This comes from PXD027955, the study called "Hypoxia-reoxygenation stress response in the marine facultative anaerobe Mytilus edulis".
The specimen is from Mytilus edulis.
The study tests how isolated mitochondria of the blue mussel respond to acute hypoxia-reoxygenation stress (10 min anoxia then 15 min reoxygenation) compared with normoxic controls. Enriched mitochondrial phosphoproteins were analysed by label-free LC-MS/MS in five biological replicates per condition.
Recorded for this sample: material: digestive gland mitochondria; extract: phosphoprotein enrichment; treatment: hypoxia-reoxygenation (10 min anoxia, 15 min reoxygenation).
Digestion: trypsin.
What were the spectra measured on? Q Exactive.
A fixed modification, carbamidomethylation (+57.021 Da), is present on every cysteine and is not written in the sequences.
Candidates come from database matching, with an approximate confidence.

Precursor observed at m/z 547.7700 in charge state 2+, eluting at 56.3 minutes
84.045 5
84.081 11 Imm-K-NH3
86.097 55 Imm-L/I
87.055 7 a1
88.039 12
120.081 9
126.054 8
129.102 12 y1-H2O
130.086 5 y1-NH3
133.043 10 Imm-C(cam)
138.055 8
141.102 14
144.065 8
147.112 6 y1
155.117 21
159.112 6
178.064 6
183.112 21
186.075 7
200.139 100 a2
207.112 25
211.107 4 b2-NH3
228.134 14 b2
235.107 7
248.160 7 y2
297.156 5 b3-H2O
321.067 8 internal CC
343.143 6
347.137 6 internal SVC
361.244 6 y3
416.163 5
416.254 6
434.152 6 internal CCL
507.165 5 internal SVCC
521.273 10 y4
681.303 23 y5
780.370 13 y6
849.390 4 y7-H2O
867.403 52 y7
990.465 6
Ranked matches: {"NISVCCLTK": "99%"}
PTMs: only the fixed ones; Molecular formula: C44H79N13O15S2; Monoisotopic mass: 1093.5260 Da; Error: -0.5 ppm; Share of listed intensity explained: 67%; Backbone bonds with an ion: 7 of 8; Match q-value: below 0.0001